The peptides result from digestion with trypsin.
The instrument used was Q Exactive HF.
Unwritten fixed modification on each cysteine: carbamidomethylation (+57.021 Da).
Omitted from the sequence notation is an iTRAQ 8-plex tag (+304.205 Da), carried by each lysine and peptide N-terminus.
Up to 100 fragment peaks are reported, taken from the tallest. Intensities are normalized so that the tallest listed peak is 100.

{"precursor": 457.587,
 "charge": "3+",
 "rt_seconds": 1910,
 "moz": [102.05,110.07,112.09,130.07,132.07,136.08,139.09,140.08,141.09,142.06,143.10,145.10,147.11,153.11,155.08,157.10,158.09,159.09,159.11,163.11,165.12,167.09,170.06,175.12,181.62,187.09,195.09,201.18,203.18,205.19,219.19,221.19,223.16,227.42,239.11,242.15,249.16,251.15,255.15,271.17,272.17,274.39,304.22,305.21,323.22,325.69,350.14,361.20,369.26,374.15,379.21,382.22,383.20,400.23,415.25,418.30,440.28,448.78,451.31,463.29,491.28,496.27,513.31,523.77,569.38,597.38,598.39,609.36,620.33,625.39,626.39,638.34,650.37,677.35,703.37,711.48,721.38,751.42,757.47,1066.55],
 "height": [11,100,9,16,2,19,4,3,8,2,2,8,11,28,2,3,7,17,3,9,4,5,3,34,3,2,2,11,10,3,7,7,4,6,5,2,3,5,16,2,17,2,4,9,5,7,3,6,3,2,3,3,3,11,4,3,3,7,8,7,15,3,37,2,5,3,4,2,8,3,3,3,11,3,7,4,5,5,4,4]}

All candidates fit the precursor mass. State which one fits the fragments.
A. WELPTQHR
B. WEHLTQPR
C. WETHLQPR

C fits best. Matches among the b and y ions: 5 for A, 7 for B and 10 for C.

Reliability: near certain
Explained peaks:
102.05 imm. E
110.07 imm. H
112.09 imm. R-NH3
158.09 y1-NH3
159.09 imm. W
175.12 y1
223.16 int. HL-CO
239.11 int. TH
242.15 int. LQ
251.15 int. HL
255.15 y2-NH3
272.17 y2
305.21 tag ion
325.69 y5²⁺
379.21 int. HLQ
382.22 y3-H2O
383.20 y3-NH3
400.23 y3
463.29 a1
491.28 b1
513.31 y4
620.33 b2
650.37 y5
703.37 b3-H2O
721.38 b3
751.42 y6